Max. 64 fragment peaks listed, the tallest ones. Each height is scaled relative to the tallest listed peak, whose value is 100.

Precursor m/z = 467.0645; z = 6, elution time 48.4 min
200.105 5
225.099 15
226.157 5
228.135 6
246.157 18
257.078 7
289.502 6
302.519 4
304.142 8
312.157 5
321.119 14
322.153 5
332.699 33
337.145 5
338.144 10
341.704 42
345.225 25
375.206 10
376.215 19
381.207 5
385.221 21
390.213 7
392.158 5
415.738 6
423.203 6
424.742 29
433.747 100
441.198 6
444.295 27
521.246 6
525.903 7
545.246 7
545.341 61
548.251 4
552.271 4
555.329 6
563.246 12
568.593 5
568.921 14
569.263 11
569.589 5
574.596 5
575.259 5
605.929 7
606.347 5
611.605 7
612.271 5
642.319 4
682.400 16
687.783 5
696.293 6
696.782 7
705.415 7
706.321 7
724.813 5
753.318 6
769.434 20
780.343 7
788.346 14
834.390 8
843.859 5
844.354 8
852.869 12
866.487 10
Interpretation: KPVDEYKDC(gsh)HLAQVPSHTVVAR
Probability: 0.80
Peak labels: 433.75 y8^2, 545.34 y5, 341.70 y6^2, 332.70 y6-H2O^2, 424.74 y8-H2O^2, 444.30 y4, 345.23 y3, 385.22 y7^2, 769.43 y7, 376.22 y7-H2O^2, 246.16 y2, 682.40 y6, 225.10 internal SH, 568.92 b12^3, 852.87 b12^2, 866.49 y8, 844.35 b12-NH3^2, 304.14 internal PSH-H2O, 611.61 b13^3, 228.14 internal QV, 289.50 y8^3, 423.20 internal PSHT, 441.20 internal PVDE, 226.16 b2, 322.15 internal PSH, 312.16 internal PVD, 200.11 internal AQ, 552.27 b5-NH3

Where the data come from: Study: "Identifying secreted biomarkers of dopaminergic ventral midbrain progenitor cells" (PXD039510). The sample material stems from Homo sapiens. Recorded for this sample: method: label-free LC-MS/MS, Q Exactive HF-X. Digest: trypsin. Note that fragmentation was by HCD.